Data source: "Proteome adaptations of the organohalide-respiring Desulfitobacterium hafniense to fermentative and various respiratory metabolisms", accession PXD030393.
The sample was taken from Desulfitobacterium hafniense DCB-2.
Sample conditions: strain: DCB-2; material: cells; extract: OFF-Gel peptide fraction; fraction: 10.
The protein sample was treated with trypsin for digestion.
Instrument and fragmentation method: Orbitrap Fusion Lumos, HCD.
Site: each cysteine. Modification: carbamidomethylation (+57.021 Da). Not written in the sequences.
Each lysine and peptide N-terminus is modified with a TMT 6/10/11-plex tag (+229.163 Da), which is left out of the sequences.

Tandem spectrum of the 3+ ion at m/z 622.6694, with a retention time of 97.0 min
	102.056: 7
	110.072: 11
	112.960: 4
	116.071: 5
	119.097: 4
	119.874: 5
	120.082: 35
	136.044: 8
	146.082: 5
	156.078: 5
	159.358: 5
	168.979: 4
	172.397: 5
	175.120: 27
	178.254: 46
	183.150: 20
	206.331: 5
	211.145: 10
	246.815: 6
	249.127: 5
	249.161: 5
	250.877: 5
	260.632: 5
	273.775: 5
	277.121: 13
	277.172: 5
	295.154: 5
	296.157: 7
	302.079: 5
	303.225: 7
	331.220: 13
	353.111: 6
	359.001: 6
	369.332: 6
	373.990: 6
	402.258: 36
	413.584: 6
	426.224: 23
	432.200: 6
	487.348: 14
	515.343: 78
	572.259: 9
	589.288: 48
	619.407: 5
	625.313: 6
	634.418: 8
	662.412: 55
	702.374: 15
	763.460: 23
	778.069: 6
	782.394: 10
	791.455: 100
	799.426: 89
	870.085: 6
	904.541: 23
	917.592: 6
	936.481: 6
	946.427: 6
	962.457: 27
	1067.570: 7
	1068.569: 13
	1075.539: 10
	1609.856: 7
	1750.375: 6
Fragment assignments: 175.120 (y(1) +R); 426.224 (y(4) +GGH); 589.288 (y(5) +Y); 702.374 (y(6) +I); 799.426 (y(7) +P); 962.457 (y(8) +M[Dioxidation]); 1075.539 (y(9) +I); 331.220 (b(1) +T); 402.258 (b(2) +A); 515.343 (b(3) +I); 662.412 (b(4) +F); 791.455 (b(5) +E); 904.541 (b(6) +I); 1067.570 (b(7) +M[Dioxidation]); 295.154 (y(2)-17); 572.259 (y(5)-17); 782.394 (y(7)-17); 303.225 (a(1)); 487.348 (a(3)); 634.418 (a(4)); 763.460 (a(5)); 183.150 (internal PI-28); 211.145 (internal PI); 249.127 (internal FE-28); 277.121 (internal FE); 625.313 (internal PIYGGH); 102.056 (imm E); 110.072 (imm H); 120.082 (imm F)
Candidate peptides:
- TAIFEIM[Dioxidation]PIYGGHR 90%
Elemental formula: C82[13C]4H133N20[15N]O23S
Error: +8.3 ppm
Cleavages seen: 11 of 13
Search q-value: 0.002
Protein: Type II secretion system protein E (Dhaf_3555, B8FQB2)
Position in protein: 510-523
Protein's organism: Desulfitobacterium hafniense